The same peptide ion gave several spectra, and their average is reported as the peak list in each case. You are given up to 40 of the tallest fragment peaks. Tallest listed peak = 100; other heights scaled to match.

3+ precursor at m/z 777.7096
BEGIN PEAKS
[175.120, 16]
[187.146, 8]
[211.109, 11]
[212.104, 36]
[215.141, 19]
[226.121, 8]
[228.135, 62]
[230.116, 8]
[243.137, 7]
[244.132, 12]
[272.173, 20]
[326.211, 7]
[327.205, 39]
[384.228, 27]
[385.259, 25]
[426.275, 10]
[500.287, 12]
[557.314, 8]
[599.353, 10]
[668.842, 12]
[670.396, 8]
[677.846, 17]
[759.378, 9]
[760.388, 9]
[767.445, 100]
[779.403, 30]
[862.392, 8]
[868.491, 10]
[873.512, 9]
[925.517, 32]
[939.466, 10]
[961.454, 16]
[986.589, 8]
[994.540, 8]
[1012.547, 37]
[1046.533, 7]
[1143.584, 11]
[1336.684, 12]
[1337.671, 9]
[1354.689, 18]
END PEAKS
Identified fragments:
- y1 +R, 175.120
- y2 +P, 272.173
- y3 +I, 385.259
- y4 +D, 500.287
- y5 +V, 599.353
- y6 +A, 670.396
- y7 +P, 767.445
- y7++, 384.228
- y8 +T, 868.491
- y9 +G, 925.517
- y10 +S, 1012.547
- y11 +M, 1143.584
- y13 +PN, 1354.689
- y13++, 677.846
- b2 +VQ, 228.135
- b3 +V, 327.205
- b4 +V, 426.275
- b5 +M, 557.314
- b7 +SD, 759.378
- y10-H2O, 994.540
- y13-H2O, 1336.684
- y13-NH3, 1337.671
- y13-H2O++, 668.842
- b2-NH3, 211.109
- int PN, 212.104
Candidates:
  VQVVMSDM(ox)APNMSGTPAVDIPR 95%
  VQVVM(ox)SDMAPNMSGTPAVDIPR 5%
Localization is not certain.
Bonds covered: 17 of 21

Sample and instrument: This sample is of Escherichia coli origin. Dissociation method: HCD.